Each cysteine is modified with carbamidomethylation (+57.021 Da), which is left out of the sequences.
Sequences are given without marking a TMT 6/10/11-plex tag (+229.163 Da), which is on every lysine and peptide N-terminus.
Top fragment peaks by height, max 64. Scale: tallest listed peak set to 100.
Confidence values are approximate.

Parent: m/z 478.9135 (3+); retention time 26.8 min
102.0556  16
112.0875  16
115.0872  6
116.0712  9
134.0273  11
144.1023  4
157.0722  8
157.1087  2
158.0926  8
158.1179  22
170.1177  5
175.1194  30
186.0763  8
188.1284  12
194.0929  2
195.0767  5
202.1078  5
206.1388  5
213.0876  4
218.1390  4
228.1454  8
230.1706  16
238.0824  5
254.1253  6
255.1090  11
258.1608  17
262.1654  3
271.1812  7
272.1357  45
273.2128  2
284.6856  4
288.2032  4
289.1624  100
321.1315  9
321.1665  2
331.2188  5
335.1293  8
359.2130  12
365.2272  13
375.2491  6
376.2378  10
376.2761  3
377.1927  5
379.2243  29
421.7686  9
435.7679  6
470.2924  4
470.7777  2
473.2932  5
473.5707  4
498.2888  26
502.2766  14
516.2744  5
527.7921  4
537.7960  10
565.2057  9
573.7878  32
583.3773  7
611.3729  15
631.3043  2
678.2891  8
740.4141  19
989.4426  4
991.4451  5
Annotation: no assignments
Assignment: unassigned
Observed mass: 1433.719 Da

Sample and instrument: In terms of species, the sample is from Mus musculus. Experimental condition: strain: C57BL/6 background; material: tibialis anterior muscle; health: mixed: healthy and Duchenne muscular dystrophy models; time: 80 weeks of age; multiplexed genotypes: wild type, mdx, mdx52 (3 mice each); fraction: IEF fraction 27. Cleaved with trypsin. These are HCD spectra acquired on Q Exactive.